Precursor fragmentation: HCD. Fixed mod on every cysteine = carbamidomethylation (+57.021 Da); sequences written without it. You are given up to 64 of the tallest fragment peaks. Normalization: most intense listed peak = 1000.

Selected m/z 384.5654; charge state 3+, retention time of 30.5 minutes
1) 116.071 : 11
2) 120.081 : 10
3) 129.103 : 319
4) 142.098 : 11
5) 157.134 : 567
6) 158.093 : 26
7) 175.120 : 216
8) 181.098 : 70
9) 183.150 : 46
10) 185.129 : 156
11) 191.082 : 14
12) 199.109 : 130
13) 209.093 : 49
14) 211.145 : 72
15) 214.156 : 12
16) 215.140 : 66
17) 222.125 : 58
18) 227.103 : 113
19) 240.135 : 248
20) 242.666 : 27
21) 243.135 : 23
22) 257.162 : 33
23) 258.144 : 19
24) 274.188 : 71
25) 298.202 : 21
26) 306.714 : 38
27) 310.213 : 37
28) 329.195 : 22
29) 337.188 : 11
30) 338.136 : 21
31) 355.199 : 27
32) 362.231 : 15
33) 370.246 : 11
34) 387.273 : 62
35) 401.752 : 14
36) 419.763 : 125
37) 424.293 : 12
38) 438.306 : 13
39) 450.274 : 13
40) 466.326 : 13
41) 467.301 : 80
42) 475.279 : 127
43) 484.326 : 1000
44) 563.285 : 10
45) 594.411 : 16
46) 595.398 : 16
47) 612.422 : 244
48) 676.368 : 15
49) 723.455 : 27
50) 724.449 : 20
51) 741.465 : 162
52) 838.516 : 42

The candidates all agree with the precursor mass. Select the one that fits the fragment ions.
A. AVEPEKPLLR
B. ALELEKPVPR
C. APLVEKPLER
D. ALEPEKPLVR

Which one? D, ALEPEKPLVR. Count the b and y ions that match: 1 for A, 4 for B, 1 for C and 11 for D.

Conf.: 99%
Peak assignments: 175.120 -> y(1)+ | 274.188 -> y(2)+ | 387.273 -> y(3)+ | 484.326 -> y(4)+ | 242.666 -> y(4)++ | 612.422 -> y(5)+ | 306.714 -> y(5)++ | 741.465 -> y(6)+ | 838.516 -> y(7)+ | 419.763 -> y(7)++ | 185.129 -> b(2)+ | 158.093 -> y(1)-NH3+ | 257.162 -> y(2)-NH3+ | 370.246 -> y(3)-NH3+ | 467.301 -> y(4)-NH3+ | 595.398 -> y(5)-NH3+ | 298.202 -> y(5)-NH3++ | 723.455 -> y(6)-H2O+ | 362.231 -> y(6)-H2O++ | 475.279 -> y(8)-H2O++ | 157.134 -> a(2)+ | 183.150 -> internal PL-CO | 199.109 -> internal EP-CO | 209.093 -> internal EP-H2O | 211.145 -> internal PL | 215.140 -> internal LE-CO | 227.103 -> internal EP | 240.135 -> internal EK-H2O | 243.135 -> internal LE | 258.144 -> internal EK | 310.213 -> internal PLV | 337.188 -> internal PEK-H2O | 355.199 -> internal PEK | 438.306 -> internal KPLV